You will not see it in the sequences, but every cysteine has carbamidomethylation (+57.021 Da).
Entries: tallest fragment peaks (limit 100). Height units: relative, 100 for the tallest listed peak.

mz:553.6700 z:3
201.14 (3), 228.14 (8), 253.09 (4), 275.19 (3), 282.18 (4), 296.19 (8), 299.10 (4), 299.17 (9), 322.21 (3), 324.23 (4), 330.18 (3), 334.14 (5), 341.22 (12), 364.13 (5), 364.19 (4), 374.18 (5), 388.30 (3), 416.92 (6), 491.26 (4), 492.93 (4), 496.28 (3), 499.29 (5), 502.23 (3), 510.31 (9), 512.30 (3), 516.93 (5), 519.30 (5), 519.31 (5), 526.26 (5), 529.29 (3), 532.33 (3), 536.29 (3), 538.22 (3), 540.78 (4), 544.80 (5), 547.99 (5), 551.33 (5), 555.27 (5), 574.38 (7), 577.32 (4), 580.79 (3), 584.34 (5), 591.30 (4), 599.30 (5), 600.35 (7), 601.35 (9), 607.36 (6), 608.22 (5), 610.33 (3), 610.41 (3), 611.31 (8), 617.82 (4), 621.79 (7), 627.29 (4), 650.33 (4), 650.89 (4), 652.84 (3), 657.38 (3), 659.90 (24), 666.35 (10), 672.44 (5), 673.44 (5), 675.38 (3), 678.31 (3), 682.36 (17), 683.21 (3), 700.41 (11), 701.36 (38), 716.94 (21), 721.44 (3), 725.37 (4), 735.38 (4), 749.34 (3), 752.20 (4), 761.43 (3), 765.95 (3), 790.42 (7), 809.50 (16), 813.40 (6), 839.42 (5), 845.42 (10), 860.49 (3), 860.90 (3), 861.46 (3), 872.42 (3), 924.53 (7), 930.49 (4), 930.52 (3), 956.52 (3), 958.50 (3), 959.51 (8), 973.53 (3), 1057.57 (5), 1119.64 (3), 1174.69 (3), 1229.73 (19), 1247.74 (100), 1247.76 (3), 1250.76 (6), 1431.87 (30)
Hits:
#1 LNLAPLLDHVNAIKK (prob. 99%)
Modifications: none | Theoretical neutral mass: 1657.9879 Da | Precursor mass error: +0.1 ppm | Backbone bonds with an ion: 8 of 14 | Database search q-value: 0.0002 | Observed mass: 1657.988 Da | Residues whose order the peaks leave open: L1-N2, P5-L6, V10-A12, I13-K15
Identified fragments: b2 (228.14) | int PLL (324.23) | b3 (341.22) | y3 (388.30) | y9-H2O++ (510.31) | y9++ (519.31) | parent-NH3+++ (547.99) | y12-H2O++ (650.89) | y12++ (659.90) | y6 (672.44) | y7 (809.50) | y8 (924.53) | y11-H2O (1229.73) | y11 (1247.74) | y13 (1431.87)

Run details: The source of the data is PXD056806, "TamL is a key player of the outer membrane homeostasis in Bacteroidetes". Species of origin: Flavobacterium johnsoniae. Experimental condition: medium: CYE medium. Digestion enzyme: trypsin. The data come from timsTOF Pro.